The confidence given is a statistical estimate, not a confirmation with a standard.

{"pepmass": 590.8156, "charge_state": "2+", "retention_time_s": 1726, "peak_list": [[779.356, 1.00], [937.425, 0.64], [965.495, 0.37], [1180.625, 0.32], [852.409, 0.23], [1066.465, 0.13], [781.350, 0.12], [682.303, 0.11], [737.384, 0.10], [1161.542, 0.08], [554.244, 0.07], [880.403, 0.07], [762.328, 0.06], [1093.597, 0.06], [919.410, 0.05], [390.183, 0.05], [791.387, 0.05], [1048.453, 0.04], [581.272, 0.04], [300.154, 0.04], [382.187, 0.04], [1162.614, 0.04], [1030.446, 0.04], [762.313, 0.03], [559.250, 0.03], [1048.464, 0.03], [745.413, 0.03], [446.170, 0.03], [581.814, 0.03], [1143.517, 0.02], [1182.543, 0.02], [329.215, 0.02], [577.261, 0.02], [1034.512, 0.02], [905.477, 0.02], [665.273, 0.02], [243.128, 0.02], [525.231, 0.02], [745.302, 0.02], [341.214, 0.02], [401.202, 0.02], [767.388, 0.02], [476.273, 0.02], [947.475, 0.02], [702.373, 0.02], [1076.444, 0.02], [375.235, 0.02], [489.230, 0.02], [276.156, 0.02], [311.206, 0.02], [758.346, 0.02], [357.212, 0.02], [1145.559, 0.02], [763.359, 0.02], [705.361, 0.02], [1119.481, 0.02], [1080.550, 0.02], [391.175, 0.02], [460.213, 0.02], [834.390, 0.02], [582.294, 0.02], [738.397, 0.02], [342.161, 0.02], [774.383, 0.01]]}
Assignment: SKLDFNSIEK (secure)
Modified residues: none | Chemical formula: C52H85N13O18 | Precursor error: +2.6 ppm | Matched intensity: 29% | Backbone bonds with an ion: 7 of 9 | Order taken from the database: F5-N6, S7-I8
Assigned peaks: y2 at 276.16, y4 at 476.27, y6 at 737.38, y7 at 852.41, y8 at 965.50, y9 at 1093.60, b3 at 329.22, b6 at 705.36, b8 at 905.48, b9 at 1034.51, y7-H2O at 834.39, y8-H2O at 947.48, b3-H2O at 311.21, b7-H2O at 774.38, precursor-H2O(2+) at 581.81, precursor-NH3(2+) at 582.29, precursor at 1180.63, internal-KLD at 357.21

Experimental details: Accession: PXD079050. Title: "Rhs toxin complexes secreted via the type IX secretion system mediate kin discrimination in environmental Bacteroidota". Species of origin: Chryseobacterium nematophagum. Sample details: material: culture supernatant (secreted proteins); time: overnight culture; extract: TCA precipitation. Cleavage enzyme: trypsin. The mass spectrometer was timsTOF HT.